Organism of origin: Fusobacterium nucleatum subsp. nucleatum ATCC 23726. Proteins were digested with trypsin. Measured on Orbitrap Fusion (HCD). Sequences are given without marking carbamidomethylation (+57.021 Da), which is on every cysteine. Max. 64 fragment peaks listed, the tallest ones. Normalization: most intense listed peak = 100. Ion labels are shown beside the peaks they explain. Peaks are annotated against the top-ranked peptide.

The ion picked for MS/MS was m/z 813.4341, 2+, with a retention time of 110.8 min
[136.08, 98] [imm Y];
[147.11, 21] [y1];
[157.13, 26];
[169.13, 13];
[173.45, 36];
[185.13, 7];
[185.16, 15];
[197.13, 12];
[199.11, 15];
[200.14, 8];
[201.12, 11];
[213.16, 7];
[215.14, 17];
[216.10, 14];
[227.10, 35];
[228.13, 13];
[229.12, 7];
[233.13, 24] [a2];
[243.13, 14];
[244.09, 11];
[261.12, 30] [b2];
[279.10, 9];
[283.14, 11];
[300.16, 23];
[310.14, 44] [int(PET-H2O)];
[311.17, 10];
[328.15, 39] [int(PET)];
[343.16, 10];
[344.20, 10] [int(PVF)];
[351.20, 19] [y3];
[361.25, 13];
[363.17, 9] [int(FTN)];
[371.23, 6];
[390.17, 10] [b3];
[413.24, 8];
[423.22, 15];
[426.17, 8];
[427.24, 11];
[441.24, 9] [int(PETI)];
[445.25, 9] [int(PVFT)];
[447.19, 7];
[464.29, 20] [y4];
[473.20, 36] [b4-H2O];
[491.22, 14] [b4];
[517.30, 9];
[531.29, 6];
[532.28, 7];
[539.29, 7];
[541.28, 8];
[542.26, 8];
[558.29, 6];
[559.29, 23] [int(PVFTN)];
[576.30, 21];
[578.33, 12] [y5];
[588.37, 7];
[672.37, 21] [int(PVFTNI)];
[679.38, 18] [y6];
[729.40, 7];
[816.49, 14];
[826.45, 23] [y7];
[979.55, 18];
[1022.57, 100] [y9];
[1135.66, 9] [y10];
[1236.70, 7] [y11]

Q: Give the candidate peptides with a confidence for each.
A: YPETIPVFTNIGFK
Posterior probability: 99%
Another precursor seems to contribute: AIDNNKTEFDYFYDINLTIK (3+, m/z 813.07): b2 185.13; b3 300.16; y3 361.25; y5 588.37; y7 816.49; y8 979.55